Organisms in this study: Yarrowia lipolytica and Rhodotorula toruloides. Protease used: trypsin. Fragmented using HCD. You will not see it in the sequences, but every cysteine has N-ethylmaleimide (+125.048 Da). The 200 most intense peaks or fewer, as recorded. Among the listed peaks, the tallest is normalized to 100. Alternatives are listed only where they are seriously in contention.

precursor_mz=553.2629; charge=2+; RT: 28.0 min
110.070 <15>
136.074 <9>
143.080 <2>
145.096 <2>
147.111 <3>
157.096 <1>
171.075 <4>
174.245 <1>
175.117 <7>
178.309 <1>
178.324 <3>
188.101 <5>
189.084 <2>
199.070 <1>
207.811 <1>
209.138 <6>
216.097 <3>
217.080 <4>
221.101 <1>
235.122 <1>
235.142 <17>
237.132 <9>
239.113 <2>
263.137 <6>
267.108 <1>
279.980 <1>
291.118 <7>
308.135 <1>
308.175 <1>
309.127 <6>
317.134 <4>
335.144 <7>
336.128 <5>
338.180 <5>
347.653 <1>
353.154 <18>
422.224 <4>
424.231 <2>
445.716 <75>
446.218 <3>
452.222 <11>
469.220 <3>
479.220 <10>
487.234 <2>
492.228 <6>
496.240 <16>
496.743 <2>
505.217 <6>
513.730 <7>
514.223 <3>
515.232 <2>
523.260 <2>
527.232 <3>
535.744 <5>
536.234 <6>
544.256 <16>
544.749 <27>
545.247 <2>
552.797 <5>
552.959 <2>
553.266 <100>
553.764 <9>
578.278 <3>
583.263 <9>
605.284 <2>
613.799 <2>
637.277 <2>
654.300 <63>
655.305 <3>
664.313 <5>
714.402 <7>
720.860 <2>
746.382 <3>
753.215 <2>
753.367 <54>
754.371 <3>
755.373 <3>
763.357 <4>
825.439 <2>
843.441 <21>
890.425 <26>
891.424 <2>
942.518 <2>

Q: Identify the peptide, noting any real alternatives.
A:
- NTHVANMYR (0.99)

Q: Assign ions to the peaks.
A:
imm H	110.070
imm Y	136.074
y1	175.117
a2	188.101
b2-NH3	199.070
HV-CO internal	209.138
b2	216.097
TH-H2O internal	221.101
HV internal	237.132
TH internal	239.113
b3-H2O	335.144
b3-NH3	336.128
y2	338.180
b3	353.154
y7^2	445.716
y7^2+i	446.218
b4	452.222
y3	469.220
y8-H2O^2	487.234
y8^2	496.240
y8^2+i	496.743
b5	523.260
prec-H2O^2	544.256
prec-NH3^2	544.749
prec-NH3^2+i	545.247
y4	583.263
y5-NH3	637.277
y5	654.300
y5+i	655.305
y6	753.367
y6+i	754.371
y7	890.425
y7+i	891.424